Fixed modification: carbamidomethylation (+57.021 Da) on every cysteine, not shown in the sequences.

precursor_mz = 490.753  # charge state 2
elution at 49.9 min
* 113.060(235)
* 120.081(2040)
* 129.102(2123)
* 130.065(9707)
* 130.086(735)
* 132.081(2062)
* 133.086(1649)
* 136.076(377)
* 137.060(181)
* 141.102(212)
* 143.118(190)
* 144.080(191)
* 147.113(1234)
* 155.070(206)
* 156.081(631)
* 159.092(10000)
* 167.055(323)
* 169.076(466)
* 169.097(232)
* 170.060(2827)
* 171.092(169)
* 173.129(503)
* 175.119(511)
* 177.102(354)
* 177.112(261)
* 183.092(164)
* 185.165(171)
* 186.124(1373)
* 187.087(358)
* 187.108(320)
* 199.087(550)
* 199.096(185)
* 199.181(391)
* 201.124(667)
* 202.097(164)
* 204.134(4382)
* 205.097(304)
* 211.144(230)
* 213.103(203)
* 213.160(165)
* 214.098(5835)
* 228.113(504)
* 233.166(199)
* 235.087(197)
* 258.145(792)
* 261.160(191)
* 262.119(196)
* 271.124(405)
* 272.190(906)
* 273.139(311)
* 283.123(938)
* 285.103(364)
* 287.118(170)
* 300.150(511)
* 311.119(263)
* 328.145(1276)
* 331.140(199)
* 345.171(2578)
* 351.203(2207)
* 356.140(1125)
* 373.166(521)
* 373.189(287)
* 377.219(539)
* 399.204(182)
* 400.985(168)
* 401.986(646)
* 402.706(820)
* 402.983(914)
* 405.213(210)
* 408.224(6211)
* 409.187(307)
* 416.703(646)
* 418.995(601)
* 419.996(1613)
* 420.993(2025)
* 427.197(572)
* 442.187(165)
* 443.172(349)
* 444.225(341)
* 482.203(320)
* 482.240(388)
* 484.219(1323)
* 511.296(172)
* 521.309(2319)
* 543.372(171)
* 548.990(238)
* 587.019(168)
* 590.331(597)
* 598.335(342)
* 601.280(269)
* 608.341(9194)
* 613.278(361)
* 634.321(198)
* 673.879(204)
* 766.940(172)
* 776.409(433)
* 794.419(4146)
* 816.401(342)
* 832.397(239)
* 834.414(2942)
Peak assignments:
mz,ion
147.113,y(1) +K
204.134,y(2) +G
351.203,y(3) +F
408.224,y(4) +G
521.309,y(5) +I
261.160,y(5)++
608.341,y(6) +S
794.419,y(7) +W
373.166,b(2) +WW
129.102,y(1)-H2O
130.086,y(1)-NH3
186.124,y(2)-H2O
187.108,y(2)-NH3
590.331,y(6)-H2O
776.409,y(7)-H2O
442.187,b(3)-H2O
345.171,a(2)
482.240,precursor-NH3++
173.129,int(SI-CO)
177.102,int(GF-CO)
201.124,int(SI)
205.097,int(GF)
258.145,int(SIG)
262.119,int(GFG)
405.213,int(SIGF)
444.225,int(WSIG)
120.081,imm(F)
159.092,imm(W)
Peptide: WWSIGFGK
Confidence: 99%
Calculated monoisotopic mass: 979.4916 Da | Species: Drosophila melanogaster | Measured neutral mass: 979.491 Da | Order taken from the database: none

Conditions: The sample originates from Drosophila melanogaster. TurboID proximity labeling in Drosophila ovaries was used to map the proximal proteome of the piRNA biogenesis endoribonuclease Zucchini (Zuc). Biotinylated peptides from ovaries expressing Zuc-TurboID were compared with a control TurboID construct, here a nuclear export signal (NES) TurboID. Experimental condition: material: ovary; extract: streptavidin-enriched biotinylated peptides. The sample was digested using trypsin. Fragmentation: HCD; instrument: Orbitrap Eclipse.